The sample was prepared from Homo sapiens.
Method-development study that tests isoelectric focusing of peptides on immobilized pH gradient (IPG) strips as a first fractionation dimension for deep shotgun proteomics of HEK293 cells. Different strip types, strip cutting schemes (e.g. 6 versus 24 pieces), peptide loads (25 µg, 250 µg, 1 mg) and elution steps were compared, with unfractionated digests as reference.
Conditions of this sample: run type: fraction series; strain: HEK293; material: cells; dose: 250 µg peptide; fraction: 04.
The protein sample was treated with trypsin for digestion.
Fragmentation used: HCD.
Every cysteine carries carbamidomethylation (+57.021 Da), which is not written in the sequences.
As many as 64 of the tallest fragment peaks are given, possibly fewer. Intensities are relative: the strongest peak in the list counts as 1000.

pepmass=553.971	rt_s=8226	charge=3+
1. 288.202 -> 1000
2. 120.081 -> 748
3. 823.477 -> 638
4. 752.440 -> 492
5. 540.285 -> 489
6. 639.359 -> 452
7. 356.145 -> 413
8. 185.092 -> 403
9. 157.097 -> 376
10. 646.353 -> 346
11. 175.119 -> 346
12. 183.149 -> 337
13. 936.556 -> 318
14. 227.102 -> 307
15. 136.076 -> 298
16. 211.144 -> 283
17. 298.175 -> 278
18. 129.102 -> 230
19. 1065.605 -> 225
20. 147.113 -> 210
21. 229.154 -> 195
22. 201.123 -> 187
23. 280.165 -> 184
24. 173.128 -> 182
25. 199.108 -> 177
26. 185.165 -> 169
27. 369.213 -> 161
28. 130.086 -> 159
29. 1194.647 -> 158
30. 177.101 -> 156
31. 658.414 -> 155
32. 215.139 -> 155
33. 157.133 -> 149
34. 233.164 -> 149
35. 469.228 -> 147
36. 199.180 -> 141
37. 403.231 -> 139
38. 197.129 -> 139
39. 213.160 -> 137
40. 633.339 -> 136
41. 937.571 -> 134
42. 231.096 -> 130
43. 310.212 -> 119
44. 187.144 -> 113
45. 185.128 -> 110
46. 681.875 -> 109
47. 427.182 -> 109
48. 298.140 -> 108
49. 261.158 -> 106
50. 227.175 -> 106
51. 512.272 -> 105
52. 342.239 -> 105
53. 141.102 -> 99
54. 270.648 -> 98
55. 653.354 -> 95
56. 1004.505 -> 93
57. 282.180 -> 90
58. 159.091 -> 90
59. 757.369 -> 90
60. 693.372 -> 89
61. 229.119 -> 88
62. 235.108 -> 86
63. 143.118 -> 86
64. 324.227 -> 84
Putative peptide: SPIAPEELALVHN[+0.9840]LR
Probability: 99%
Chemical formula: C74H122N20O23
Calculated monoisotopic mass: 1658.8992 Da
Cleavages seen: 13 of 14
Precursor neutral mass: 1658.891 Da
Order taken from the database: S1-P2
Ion assignments:
157.097	a_2
157.133	internal IA-CO
175.119	y_1
183.149	internal PI-CO
185.092	b_2
185.128	internal IA
185.165	internal LV-CO
199.108	internal PE-CO
201.123	internal N[+0.9840]L-CO
211.144	internal PI
213.160	internal LV
227.102	internal PE
229.119	internal N[+0.9840]L
270.648	y_4++
280.165	b_3-H2O
282.180	internal PIA
288.202	y_2
298.140	internal APE
298.175	b_3
356.145	internal PEE
369.213	b_4
403.231	y_3
427.182	internal APEE
469.228	internal PEEL
540.285	y_4
639.359	y_5
646.353	y_11++
653.354	internal PEELAL
681.875	y_12++
752.440	y_6
823.477	y_7
936.556	y_8
1065.605	y_9
1194.647	y_10